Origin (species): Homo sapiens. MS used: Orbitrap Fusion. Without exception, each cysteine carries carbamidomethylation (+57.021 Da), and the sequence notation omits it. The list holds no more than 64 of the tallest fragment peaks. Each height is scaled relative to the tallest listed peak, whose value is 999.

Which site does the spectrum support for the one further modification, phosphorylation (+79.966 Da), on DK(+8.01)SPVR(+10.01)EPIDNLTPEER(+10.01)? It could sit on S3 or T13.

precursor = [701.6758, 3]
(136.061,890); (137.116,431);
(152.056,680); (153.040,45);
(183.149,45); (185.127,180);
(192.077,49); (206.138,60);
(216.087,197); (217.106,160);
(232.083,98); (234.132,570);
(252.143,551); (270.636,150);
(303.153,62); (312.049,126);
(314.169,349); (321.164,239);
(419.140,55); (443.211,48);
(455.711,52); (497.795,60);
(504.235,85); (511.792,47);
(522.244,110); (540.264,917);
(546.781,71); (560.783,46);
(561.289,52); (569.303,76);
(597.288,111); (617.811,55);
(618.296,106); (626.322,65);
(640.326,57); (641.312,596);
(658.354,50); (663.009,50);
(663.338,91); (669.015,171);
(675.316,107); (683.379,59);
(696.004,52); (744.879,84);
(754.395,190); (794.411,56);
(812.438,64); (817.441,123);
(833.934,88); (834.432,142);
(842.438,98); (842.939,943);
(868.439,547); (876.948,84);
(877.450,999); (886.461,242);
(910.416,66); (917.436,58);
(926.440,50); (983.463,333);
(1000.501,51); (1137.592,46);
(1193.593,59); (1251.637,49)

The observation of y5 at 641.312, y14^2 at 842.939 and y7 at 868.439 is consistent with S3 and inconsistent with T13. Modified at S3: DK(+8.01)S(+79.97)PVR(+10.01)EPIDNLTPEER(+10.01).

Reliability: high, 99%
Peaks accounted for:
| m/z | ion |
|---|---|
| 185.127 | y1 |
| 314.169 | y2 |
| 443.211 | y3 |
| 540.264 | y4 |
| 270.636 | y4^2 |
| 641.312 | y5 |
| 321.164 | y5^2 |
| 754.395 | y6 |
| 868.439 | y7 |
| 983.463 | y8 |
| 1193.593 | y10 |
| 744.879 | y12^2 |
| 794.411 | y13^2 |
| 842.939 | y14^2 |
| 926.440 | y15^2 |
| 663.338 | y16^3 |
| 252.143 | b2 |
| 419.140 | b3 |
| 910.416 | b7 |
| 455.711 | b7^2 |
| 504.235 | b8^2 |
| 560.783 | b9^2 |
| 618.296 | b10^2 |
| 675.316 | b11^2 |
| 833.934 | y14-18^2 |
| 834.432 | y14-17^2 |
| 877.450 | y15-98^2 |
| 917.436 | y15-18^2 |
| 234.132 | b2-18 |
| 812.438 | b7-98 |
| 511.792 | b9-98^2 |
| 1137.592 | b10-98 |
| 569.303 | b10-98^2 |
| 1251.637 | b11-98 |
| 626.322 | b11-98^2 |
| 669.015 | precursor-98^3 |
| 696.004 | precursor-17^3 |
| 561.289 | b9^2 iso1 |